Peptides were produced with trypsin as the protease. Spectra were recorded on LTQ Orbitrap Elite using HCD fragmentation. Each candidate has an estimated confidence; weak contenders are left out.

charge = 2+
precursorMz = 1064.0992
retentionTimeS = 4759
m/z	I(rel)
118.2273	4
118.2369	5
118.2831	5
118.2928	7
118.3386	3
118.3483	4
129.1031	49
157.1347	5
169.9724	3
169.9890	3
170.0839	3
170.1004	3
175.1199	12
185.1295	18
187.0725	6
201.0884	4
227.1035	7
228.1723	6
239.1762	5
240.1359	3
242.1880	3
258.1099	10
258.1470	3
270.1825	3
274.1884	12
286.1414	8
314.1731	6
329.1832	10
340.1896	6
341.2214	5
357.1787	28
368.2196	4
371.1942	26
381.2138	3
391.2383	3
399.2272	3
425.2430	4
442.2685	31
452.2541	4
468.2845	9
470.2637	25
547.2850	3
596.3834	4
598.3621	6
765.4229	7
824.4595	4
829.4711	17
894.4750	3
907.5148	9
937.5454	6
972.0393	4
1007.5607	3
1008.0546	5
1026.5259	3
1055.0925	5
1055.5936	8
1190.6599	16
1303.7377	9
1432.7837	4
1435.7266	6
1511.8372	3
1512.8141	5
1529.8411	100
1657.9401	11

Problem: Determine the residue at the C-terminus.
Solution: R = arginine.

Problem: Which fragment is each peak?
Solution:
| m/z | ion |
|---|---|
| 157.13 | a(2) |
| 175.12 | y(1) |
| 185.13 | b(2) |
| 187.07 | EG internal |
| 201.09 | AE internal |
| 227.10 | PE internal |
| 228.17 | VK internal |
| 240.14 | LGS-H2O internal |
| 242.19 | IK internal |
| 258.11 | AEG internal |
| 258.15 | LGS internal |
| 274.19 | y(2) |
| 286.14 | EGV internal |
| 314.17 | b(3) |
| 340.19 | PEI internal |
| 357.18 | AEGV internal |
| 371.19 | b(4) |
| 442.27 | a(5) |
| 452.25 | b(5)-H2O |
| 468.28 | KPEI internal |
| 470.26 | b(5) |
| 547.29 | y(5) |
| 598.36 | b(6) |
| 765.42 | y(14)^2+ |
| 824.46 | b(8) |
| 829.47 | y(15)^2+ |
| 894.48 | y(8) |
| 907.51 | y(17)^2+ |
| 937.55 | b(9) |
| 972.04 | y(18)^2+ |
| 1007.56 | y(19)^2+ |
| 1008.05 | y(19)^2+ iso1 |
| 1055.09 | precursor-H2O^2+ |
| 1055.59 | precursor-NH3^2+ |
| 1190.66 | y(11) |
| 1303.74 | y(12) |
| 1432.78 | y(13) |
| 1511.84 | y(14)-H2O |
| 1512.81 | y(14)-NH3 |
| 1529.84 | y(14) |
| 1657.94 | y(15) |

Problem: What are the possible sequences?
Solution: IAEGVKPEIKPASFLGSEVR (very high)